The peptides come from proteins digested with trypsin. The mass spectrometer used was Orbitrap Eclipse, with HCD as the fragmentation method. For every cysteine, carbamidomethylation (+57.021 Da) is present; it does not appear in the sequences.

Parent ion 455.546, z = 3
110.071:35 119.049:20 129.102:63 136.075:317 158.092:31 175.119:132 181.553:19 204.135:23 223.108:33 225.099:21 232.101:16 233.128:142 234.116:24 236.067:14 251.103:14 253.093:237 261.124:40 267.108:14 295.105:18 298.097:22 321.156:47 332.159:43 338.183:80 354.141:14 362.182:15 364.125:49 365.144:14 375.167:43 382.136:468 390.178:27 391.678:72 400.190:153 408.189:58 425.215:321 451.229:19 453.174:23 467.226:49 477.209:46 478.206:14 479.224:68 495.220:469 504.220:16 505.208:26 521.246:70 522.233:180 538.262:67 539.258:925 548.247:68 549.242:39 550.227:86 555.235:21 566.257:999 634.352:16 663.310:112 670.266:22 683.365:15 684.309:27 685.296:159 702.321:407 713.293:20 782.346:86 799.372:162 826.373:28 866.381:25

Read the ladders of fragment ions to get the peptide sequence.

The uncharged mass of the precursor at m/z 455.546 (3+) is 1363.616 Da.

The y ladder begins at 19.018 (water plus a proton) and is read from the C-terminus:
y1 175.119: +156.101 = R
y2 338.183: +163.064 = Y
y3 425.215: +87.032 = S
y4 539.258: +114.043 = N
y5 702.321: +163.063 = Y
y6 799.372: +97.051 = P
Between the last y ion and the whole peptide (MH+): 565.25 = an unassigned stretch

b series from the N-terminal end, starting value H+ (1.007):
b2 253.093: +252.086 = a gap, perhaps D + H
b3 382.136: +129.043 = E
b4 495.220: +113.084 = L/I
b5 566.257: +71.037 = A
b6 663.310: +97.053 = P
b7 826.373: +163.063 = Y

Putting the steps together: (252.086 Da)ELAPYNSYR. This is not a full sequence. Each L may be isoleucine.

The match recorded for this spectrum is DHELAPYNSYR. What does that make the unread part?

DH accounts for the 252.086 gap (calc. 252.086).
Calculated mass 1363.616 Da; observed 1363.616 Da.

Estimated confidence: firm
Peak annotations: {"imm. H": 110.071, "imm. Y": 136.075, "y1-NH3": 158.092, "y1": 175.119, "int SY-CO": 223.108, "a2": 225.099, "int SY": 251.103, "b2": 253.093, "y4-H2O++": 261.124, "int HE": 267.108, "y2-NH3": 321.156, "b6++": 332.159, "y2": 338.183, "a3": 354.141, "b3-H2O": 364.125, "int YNS": 365.144, "int PYN": 375.167, "b3": 382.136, "y6-NH3++": 391.678, "y6++": 400.190, "y3-NH3": 408.189, "y3": 425.215, "int HELA": 451.229, "a4": 467.226, "b4-H2O": 477.209, "b4": 495.220, "y4-H2O": 521.246, "y4-NH3": 522.233, "a5": 538.262, "y4": 539.258, "b5-H2O": 548.247, "b5": 566.257, "b6": 663.310, "y5-H2O": 684.309, "y5-NH3": 685.296, "y5": 702.321, "y6-NH3": 782.346, "y6": 799.372, "b7": 826.373}